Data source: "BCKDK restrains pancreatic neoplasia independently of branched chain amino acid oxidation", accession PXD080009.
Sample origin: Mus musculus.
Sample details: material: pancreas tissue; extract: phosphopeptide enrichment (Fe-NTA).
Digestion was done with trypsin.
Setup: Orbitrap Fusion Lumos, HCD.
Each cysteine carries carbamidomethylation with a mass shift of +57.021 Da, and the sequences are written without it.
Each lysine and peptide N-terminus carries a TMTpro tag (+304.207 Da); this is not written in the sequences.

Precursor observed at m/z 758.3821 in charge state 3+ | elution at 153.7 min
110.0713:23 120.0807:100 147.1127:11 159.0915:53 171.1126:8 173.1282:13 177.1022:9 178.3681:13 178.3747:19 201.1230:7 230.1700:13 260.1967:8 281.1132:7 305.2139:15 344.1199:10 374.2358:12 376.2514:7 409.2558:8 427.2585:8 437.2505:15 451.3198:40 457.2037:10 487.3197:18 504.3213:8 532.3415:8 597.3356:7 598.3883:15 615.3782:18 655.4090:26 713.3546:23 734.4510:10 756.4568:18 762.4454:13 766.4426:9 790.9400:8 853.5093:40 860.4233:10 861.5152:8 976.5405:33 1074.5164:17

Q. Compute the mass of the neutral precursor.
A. 2272.124 Da, calculated as (m/z − 1.00728) × 3.

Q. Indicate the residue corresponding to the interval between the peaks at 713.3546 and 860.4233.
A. The step is 147.0687; phenylalanine (F) has residue mass 147.0684 and matches it.

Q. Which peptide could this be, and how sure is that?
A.
#1 S[Phospho]IQFVDWCPTGFK, very high, 99%

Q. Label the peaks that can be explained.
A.
m/z 120.0807: Imm-F
m/z 159.0915: Imm-W
m/z 305.2139: whole tag
m/z 427.2585: y5 2+
m/z 451.3198: y1
m/z 487.3197: b2-H3PO4
m/z 598.3883: y2
m/z 615.3782: b3-H3PO4
m/z 655.4090: y3
m/z 713.3546: b3
m/z 756.4568: y4
m/z 762.4454: b4-H3PO4
m/z 853.5093: y5
m/z 860.4233: b4
m/z 861.5152: b5-H3PO4
m/z 976.5405: b6-H3PO4
m/z 1074.5164: b6

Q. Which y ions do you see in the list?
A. y1, y2, y3, y4 and y5.

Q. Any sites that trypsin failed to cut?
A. Missed cleavages: none.